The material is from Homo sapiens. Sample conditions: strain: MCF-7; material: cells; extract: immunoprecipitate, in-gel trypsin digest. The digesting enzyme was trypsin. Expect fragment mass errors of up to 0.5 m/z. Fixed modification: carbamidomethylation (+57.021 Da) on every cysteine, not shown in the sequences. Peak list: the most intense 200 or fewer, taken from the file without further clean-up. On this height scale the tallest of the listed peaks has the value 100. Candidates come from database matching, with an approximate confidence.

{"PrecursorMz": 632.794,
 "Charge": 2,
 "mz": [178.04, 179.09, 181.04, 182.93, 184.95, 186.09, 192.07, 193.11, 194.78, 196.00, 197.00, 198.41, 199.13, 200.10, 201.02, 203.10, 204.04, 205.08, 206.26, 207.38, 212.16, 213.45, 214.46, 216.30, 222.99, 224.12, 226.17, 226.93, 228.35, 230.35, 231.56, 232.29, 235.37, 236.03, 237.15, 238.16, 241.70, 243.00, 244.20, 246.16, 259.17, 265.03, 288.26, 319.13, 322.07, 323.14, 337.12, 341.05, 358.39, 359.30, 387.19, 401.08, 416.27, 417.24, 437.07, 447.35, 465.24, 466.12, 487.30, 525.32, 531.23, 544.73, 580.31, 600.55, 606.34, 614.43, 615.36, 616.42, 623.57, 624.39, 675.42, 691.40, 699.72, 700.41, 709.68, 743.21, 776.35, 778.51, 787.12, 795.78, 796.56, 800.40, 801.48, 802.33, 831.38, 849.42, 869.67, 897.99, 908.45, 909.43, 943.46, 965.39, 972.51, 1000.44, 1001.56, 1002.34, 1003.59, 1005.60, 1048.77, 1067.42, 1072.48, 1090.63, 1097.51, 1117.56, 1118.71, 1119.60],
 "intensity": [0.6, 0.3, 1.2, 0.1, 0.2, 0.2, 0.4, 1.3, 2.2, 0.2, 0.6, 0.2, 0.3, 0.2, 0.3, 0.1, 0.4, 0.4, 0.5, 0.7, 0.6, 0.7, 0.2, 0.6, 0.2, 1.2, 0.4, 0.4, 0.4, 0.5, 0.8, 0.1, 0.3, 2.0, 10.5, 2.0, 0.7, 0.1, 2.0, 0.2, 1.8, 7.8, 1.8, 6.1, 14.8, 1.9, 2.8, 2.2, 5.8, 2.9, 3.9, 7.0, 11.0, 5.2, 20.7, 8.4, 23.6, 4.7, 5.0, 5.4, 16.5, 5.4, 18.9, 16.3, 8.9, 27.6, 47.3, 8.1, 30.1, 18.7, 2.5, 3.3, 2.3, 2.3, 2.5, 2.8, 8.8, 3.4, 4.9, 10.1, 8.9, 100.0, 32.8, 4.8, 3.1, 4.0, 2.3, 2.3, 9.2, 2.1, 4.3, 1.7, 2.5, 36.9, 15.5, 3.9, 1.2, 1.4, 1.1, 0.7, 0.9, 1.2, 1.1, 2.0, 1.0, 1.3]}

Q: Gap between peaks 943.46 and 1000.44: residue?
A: The difference is 56.98, which corresponds to glycine (G), residue mass 57.02.

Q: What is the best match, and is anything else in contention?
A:
1) TYGE(+14.02)PESAGPSR | fairly high

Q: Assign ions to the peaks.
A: 416.27 = y4, 487.30 = y5, 800.40 = y8, 943.46 = y9, 1000.44 = y10, 265.03 = b2, 322.07 = b3, 465.24 = b4, 691.40 = b6, 778.51 = b7, 849.42 = b8, 341.05 = y3-H2O, 447.35 = b4-H2O, 831.38 = b8-H2O, 237.15 = a2, 437.07 = a4, 623.57 = precursor-H2O++, 466.12 = b4 isotope, 801.48 = y8 isotope, 1001.56 = y10 isotope

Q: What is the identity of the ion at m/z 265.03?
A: The m/z 265.03 peak is b2, meaning the first 2 residues (TY), charge 1+.

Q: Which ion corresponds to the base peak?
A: m/z 800.40 is y8: the last 8 residues (PESAGPSR), charge 1+.